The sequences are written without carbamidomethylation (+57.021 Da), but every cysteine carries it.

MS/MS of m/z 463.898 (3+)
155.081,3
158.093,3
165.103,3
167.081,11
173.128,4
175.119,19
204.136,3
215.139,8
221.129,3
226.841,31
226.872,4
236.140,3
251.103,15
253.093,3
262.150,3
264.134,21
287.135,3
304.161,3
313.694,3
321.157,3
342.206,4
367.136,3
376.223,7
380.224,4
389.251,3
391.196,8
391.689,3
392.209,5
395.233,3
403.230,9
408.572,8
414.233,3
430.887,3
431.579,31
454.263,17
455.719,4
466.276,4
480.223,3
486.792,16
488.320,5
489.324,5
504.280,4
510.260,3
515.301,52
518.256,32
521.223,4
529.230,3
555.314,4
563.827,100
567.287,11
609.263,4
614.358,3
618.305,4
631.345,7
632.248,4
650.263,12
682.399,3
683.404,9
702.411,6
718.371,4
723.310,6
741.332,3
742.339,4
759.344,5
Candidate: GKHDFSSIDVER (0.99)
Molecular formula: C59H92N18O21 | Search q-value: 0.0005 | Source protein: tRNA sulfurtransferase (thiI, Q8XE74) | Protein positions: 115-126 | Order not shown by the fragments: G1-S6
Peak assignments:
155.081,3 "n/a"
158.093,3 "y(1)-NH3"
165.103,3 "n/a"
167.081,11 "n/a"
173.128,4 "n/a"
175.119,19 "y(1)"
204.136,3 "n/a"
215.139,8 "n/a"
221.129,3 "n/a"
226.841,31 "n/a"
226.872,4 "n/a"
236.140,3 "n/a"
251.103,15 "n/a"
253.093,3 "n/a"
262.150,3 "n/a"
264.134,21 "n/a"
287.135,3 "y(2)-NH3"
304.161,3 "y(2)"
313.694,3 "n/a"
321.157,3 "n/a"
342.206,4 "n/a"
367.136,3 "n/a"
376.223,7 "n/a"
380.224,4 "n/a"
389.251,3 "n/a"
391.196,8 "n/a"
391.689,3 "n/a"
392.209,5 "n/a"
395.233,3 "n/a"
403.230,9 "y(3)"
408.572,8 "n/a"
414.233,3 "n/a"
430.887,3 "n/a"
431.579,31 "n/a"
454.263,17 "n/a"
455.719,4 "n/a"
466.276,4 "n/a"
480.223,3 "n/a"
486.792,16 "n/a"
488.320,5 "n/a"
489.324,5 "n/a"
504.280,4 "n/a"
510.260,3 "n/a"
515.301,52 "n/a"
518.256,32 "y(4)"
521.223,4 "n/a"
529.230,3 "n/a"
555.314,4 "n/a"
563.827,100 "n/a"
567.287,11 "n/a"
609.263,4 "n/a"
614.358,3 "n/a"
618.305,4 "n/a"
631.345,7 "y(5)"
632.248,4 "n/a"
650.263,12 "n/a"
682.399,3 "n/a"
683.404,9 "n/a"
702.411,6 "n/a"
718.371,4 "y(6)"
723.310,6 "n/a"
741.332,3 "b(7)-H2O"
742.339,4 "n/a"
759.344,5 "b(7)"

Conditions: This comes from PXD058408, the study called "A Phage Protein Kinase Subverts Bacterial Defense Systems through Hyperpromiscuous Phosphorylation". The sample was obtained from Escherichia coli. Conditions of this sample: material: cells. Digestion was done with trypsin. MS2 fragmentation method: HCD.